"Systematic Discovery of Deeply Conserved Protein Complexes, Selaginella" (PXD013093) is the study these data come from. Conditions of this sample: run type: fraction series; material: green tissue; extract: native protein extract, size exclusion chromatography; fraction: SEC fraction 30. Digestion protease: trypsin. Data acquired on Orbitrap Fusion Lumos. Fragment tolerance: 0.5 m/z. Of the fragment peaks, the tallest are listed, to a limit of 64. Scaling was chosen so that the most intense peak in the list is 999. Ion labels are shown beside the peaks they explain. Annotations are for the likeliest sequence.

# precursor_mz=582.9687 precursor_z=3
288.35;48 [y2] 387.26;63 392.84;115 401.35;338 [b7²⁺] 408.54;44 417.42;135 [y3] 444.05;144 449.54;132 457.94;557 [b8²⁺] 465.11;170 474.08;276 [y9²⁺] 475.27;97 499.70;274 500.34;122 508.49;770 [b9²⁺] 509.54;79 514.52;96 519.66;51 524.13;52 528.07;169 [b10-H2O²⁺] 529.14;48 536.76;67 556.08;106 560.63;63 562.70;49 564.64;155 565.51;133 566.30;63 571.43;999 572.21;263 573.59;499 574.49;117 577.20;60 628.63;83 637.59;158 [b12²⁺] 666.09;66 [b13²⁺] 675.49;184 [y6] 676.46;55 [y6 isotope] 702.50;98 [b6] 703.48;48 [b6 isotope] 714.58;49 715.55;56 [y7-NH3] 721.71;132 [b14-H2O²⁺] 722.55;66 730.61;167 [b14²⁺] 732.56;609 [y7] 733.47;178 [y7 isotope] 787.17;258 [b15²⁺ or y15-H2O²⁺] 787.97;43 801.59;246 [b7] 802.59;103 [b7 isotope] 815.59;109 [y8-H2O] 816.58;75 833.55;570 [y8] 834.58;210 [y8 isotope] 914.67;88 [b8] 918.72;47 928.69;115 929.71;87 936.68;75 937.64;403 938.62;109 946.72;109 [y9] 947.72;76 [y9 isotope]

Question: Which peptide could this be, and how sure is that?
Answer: RM(+15.99)GNINVLTGSNGEIR (confidence 99%)